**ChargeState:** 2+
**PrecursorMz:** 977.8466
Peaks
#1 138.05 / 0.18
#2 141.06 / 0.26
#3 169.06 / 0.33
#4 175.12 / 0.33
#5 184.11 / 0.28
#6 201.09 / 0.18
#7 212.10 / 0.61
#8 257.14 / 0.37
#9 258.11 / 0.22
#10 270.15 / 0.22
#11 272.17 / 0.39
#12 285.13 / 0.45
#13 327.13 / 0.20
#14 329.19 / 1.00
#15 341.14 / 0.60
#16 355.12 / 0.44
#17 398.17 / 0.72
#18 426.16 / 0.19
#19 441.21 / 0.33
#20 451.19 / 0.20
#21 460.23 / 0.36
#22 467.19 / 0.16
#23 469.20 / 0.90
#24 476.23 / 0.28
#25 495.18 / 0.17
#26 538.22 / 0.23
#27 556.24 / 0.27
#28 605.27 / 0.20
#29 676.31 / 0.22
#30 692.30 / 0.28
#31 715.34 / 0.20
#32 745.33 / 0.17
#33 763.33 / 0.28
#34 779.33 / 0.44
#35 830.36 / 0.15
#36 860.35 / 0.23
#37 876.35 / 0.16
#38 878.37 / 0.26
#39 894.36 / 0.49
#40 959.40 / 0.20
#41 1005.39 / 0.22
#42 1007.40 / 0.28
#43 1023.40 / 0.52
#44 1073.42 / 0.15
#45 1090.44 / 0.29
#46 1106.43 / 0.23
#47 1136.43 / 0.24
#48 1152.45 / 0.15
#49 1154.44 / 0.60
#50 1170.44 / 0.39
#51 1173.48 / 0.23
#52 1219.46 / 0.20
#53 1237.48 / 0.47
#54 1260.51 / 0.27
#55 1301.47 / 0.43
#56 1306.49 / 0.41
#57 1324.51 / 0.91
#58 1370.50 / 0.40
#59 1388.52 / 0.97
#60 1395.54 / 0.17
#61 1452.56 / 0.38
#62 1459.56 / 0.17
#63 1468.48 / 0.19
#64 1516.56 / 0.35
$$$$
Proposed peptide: AS(ph)AEGASMM(ox)EDSSEM(ox)GPR (50%); AS(ph)AEGASM(ox)MEDSSEM(ox)GPR (45%)
The site of the modification is ambiguous.
Annotation, taking the likeliest candidate:
175.12: y1 +R
272.17: y2 +P
329.19: y3 +G
476.23: y4 +M(ox)
605.27: y5 +E
692.30: y6 +S
779.33: y7 +S
894.36: y8 +D
1023.40: y9 +E
1170.44: y10 +M(ox)
1301.47: y11 +M
1459.56: y13 +AS
1516.56: y14 +G
715.34: y7-CH4SO
830.36: y8-CH4SO
876.35: y8-H2O
959.40: y9-CH4SO
1005.39: y9-H2O
1106.43: y10-CH4SO
1237.48: y11-CH4SO
1324.51: y12-CH4SO
1370.50: y12-H2O
1395.54: y13-CH4SO
1452.56: y14-CH4SO
141.06: b2-H3PO4
212.10: b3-H3PO4
341.14: b4-H3PO4
398.17: b5-H3PO4
469.20: b6-H3PO4
556.24: b7-H3PO4
201.09: int. AE
258.11: int. AEG

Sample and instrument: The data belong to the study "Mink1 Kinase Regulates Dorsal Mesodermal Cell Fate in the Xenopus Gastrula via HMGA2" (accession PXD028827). Organism(s): Xenopus tropicalis. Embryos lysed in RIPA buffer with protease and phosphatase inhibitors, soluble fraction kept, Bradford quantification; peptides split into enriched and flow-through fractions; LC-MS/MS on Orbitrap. Sample details: material: whole embryo lysate, soluble fraction; genotype: wild type; treatment: uninjected control; time: stage 11.5. Instrument = LTQ Orbitrap Elite.